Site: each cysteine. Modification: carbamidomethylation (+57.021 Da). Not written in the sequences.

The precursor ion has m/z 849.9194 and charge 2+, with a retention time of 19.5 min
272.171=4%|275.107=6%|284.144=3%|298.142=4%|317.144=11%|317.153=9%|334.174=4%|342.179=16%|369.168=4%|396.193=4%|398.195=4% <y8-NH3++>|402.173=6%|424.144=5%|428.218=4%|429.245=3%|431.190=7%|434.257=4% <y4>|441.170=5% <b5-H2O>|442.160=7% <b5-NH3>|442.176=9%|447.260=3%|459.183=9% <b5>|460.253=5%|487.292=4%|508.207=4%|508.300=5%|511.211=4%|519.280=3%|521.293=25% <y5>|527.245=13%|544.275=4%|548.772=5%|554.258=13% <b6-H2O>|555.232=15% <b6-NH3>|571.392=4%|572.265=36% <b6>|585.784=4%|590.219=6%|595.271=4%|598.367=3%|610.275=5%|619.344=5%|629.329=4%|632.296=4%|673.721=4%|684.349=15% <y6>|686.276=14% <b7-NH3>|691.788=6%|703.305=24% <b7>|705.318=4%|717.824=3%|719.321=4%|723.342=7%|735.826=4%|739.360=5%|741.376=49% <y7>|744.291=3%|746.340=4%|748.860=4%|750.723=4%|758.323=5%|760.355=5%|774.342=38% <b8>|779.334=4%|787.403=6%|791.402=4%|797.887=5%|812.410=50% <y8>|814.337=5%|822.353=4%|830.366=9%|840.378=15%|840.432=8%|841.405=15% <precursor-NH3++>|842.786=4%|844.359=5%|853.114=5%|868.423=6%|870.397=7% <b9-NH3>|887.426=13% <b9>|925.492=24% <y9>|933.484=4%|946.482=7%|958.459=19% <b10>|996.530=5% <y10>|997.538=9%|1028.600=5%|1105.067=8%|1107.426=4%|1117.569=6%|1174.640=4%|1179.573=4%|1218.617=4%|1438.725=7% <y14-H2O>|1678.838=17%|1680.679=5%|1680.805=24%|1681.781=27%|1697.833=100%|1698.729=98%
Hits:
1) GNASEIMALAGYSSVTK, confident
Chemical formula: C72H119N19O26S
Calculated mass: 1697.8294 Da
Precursor error: -3.1 ppm
Matched intensity: 38%
Cleavages seen: 9 of 16
Source protein: Hydroxyethylthiazole kinase (thiM, B2UP55)
Protein's organism: Akkermansia muciniphila
Residues whose order the peaks leave open: G1-E5, S14-K17

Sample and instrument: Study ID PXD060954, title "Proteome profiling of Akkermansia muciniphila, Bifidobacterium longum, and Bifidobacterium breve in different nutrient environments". The sample analysed here came from Akkermansia muciniphila ATCC BAA-835. Experimental condition: strain: ATCC BAA-835; treatment: monoculture; medium: BHI base medium; material: cell pellet; time: 24 h. The peptides result from digestion with trypsin. Mass spectrometer: timsTOF Pro.